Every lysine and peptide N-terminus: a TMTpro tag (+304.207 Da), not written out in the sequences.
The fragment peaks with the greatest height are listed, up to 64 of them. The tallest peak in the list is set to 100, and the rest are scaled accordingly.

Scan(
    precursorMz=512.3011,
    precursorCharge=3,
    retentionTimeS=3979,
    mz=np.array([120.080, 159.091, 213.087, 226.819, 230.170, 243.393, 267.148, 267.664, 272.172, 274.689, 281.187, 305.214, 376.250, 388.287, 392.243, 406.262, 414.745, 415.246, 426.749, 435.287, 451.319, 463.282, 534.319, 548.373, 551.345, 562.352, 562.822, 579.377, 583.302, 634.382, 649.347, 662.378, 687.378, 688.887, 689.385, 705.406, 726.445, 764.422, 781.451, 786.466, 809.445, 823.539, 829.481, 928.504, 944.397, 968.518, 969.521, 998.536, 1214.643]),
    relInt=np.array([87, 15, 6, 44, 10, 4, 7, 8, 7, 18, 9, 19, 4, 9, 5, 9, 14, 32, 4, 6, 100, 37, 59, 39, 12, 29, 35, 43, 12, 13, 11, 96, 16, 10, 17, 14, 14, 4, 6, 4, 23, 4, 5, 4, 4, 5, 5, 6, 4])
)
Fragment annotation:
mz,ion
120.080,immonium F
305.214,cleaved tag
392.243,b1
435.287,a2
451.319,y1
463.282,b2
534.319,b3
562.352,y2-17
579.377,y2
634.382,a4
662.378,b4
726.445,y3
781.451,a5
809.445,b5
Best match: SAAQFFQK
P(correct): 0.99
Mods: only the fixed ones
Molecular formula: C59[13C]14H113N13[15N]4O18
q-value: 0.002
Protein's organism: Bdellovibrio bacteriovorus
Measured neutral mass: 1533.881 Da

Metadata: organism=Bdellovibrio bacteriovorus HD100. Experimental condition: strain: HD100 and K-12 MG1655; material: cell pellet; genotype: wild type; medium: Ca/HEPES buffer. The proteins were cleaved with trypsin. Analysis was carried out on Orbitrap Fusion Lumos.